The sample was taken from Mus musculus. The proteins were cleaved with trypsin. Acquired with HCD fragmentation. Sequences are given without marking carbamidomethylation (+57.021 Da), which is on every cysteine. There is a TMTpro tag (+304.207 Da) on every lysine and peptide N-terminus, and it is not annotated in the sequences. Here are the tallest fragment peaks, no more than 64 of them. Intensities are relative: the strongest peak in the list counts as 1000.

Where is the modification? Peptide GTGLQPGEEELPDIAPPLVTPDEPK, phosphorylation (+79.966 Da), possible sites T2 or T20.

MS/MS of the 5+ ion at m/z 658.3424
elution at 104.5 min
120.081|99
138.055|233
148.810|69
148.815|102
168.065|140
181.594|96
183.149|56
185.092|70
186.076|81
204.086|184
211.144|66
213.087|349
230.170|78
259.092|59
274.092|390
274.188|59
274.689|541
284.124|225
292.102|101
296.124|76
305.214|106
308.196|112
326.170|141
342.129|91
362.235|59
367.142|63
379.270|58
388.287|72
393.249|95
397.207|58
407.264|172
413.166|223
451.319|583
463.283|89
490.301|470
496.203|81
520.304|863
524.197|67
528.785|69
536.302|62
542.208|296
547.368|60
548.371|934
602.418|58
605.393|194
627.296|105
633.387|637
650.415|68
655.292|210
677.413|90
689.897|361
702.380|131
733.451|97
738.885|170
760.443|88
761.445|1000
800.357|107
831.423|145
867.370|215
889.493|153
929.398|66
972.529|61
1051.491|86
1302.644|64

Agreement with b3+ at 520.304, b4+ at 633.387 and b5+ at 761.445 is found for T20 but not for T2. The modification is on T20: GTGLQPGEEELPDIAPPLVT(+79.97)PDEPK.

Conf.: secure, 99%
Annotation: 451.32 (y1+) | 548.37 (y2+) | 274.69 (y2++) | 677.41 (y3+) | 889.49 (y5+) | 738.89 (y10++) | 362.24 (b1+) | 463.28 (b2+) | 520.30 (b3+) | 633.39 (b4+) | 761.45 (b5+) | 1302.64 (b10+) | 972.53 (y6-H3PO4+) | 536.30 (y7-H3PO4++) | 689.90 (y10-H3PO4++) | 605.39 (a4+) | 733.45 (a5+) | 183.15 (int. LP-CO) | 185.09 (int. PD-CO) | 211.14 (int. LP) | 213.09 (int. PD) | 259.09 (int. EE) | 284.12 (int. PGE) | 308.20 (int. PPL) | 326.17 (int. LPD) | 342.13 (int. PDE) | 397.21 (int. PDIA) | 407.26 (int. PPLV) | 413.17 (int. PGEE) | 542.21 (int. PGEEE) | 655.29 (int. PGEEEL) | 305.21 (whole tag)